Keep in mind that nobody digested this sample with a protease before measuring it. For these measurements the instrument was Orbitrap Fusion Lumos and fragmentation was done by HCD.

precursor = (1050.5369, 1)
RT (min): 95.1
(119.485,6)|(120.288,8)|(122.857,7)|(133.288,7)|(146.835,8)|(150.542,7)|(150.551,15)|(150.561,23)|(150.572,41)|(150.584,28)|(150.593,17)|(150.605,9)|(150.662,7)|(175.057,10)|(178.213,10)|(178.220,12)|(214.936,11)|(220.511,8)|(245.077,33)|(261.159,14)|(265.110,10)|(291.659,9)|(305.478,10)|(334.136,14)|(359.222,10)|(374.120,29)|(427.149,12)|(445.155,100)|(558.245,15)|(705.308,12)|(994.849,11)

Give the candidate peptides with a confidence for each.
- DEEAIFITL: 98%

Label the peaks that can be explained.
* 245.08 = b2
* 374.12 = b3
* 427.15 = b4-H2O
* 445.16 = b4
* 558.25 = b5
* 705.31 = b6